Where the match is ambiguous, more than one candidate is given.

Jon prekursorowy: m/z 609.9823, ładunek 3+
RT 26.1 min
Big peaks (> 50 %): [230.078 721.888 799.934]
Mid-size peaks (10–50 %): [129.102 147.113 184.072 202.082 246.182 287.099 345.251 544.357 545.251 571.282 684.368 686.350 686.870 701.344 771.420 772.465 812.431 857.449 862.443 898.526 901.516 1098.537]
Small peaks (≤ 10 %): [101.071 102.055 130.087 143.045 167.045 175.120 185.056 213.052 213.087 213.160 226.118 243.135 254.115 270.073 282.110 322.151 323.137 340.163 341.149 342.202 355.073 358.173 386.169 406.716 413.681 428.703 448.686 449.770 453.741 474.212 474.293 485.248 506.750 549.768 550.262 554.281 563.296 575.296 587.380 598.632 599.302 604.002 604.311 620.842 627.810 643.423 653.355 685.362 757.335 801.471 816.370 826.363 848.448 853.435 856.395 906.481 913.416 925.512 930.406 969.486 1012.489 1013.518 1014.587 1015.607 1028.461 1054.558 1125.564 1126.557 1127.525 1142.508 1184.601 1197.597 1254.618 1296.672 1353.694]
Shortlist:
#1 NDGVAMRADPDVIEVVK (99%)
Elemental formula: C77H130N22O27S | Calculated mass: 1826.9196 Da | Error: +3.0 ppm | Intensity explained: 52% | Cleavages seen: 11 of 16 | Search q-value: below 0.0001 | Source protein: Methyl-coenzyme M reductase subunit gamma (mcrG, Q6LWZ6) | Residues: 223-239 | Protein's organism: Methanococcus maripaludis | Observed mass: 1826.925 Da
Explained peaks: Imm-E = 102.055 | y1-H2O = 129.102 | y1-NH3 = 130.087 | y1 = 147.113 | a2 = 202.082 | b2-NH3 = 213.052 | int(DP) = 213.087 | int(VI) = 213.160 | b2 = 230.078 | int(IE) = 243.135 | y2 = 246.182 | b3-NH3 = 270.073 | b3 = 287.099 | int(VIE) = 342.202 | y3 = 345.251 | a4 = 358.173 | b4 = 386.169 | y8^2+ = 449.770 | int(MRAD) = 474.212 | y4 = 474.293 | int(PDVIE) = 554.281 | y5 = 587.380 | parent-NH3^3+ = 604.311 | int(PDVIEV) = 653.355 | y13^2+ = 721.888 | y14^2+ = 771.420 | y15^2+ = 799.934 | y7 = 801.471 | y16-H2O^2+ = 848.448 | y16^2+ = 857.449 | y8 = 898.526 | b9 = 930.406
Another precursor seems to contribute: RLEGDLQIEEVGAKLR, 3+, precursor 609.34. Ions: y1 = 175.120 | y5 = 544.357 | b5 = 571.282 | y6 = 643.423 | b6 = 684.368 | y7 = 772.465 | b7 = 812.431 | y8 = 901.516 | b8 = 925.512 | b9 = 1054.558

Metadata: Species listed for the study: Nitratidesulfovibrio vulgaris str. Hildenborough and Methanococcus maripaludis S2. Recorded for this sample: treatment: monoculture; material: whole cells; medium: CCMA medium, anaerobic, 37 °C; time: stationary phase. The digestion used trypsin. MS instrument: Orbitrap Exploris 480 | fragmentation: HCD.